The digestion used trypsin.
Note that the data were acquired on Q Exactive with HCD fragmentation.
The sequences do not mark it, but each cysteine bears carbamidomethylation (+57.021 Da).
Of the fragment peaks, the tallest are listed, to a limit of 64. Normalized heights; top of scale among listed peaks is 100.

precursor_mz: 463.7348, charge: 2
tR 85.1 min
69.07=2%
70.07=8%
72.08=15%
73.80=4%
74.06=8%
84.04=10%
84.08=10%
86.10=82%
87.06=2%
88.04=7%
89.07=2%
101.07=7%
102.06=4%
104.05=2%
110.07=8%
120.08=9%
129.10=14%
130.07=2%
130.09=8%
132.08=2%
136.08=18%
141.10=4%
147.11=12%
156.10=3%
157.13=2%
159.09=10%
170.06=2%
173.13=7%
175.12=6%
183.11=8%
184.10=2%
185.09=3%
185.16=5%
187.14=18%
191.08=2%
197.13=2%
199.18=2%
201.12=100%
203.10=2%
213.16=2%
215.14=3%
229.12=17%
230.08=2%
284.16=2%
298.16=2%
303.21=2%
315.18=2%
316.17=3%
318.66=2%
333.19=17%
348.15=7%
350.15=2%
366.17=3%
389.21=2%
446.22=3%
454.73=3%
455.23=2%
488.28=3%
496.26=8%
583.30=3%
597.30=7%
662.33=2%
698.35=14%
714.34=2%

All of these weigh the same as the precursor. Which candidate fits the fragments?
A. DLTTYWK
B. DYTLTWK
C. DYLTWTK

A, i.e. DLTTYWK.

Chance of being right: 99%
Marked peaks:
147.11: y1
333.19: y2
496.26: y3
597.30: y4
698.35: y5
229.12: b2
129.10: y1-H2O
130.09: y1-NH3
315.18: y2-H2O
316.17: y2-NH3
88.04: a1
201.12: a2
454.73: p-H2O^2+
185.09: int(TT-H2O)
187.14: int(LT-CO)
197.13: int(LT-H2O)
203.10: int(TT)
215.14: int(LT)
348.15: int(TTY-H2O)
350.15: int(YW)
366.17: int(TTY)
74.06: imm. T
84.08: imm. K-NH3
86.10: imm. L/I
136.08: imm. Y
159.09: imm. W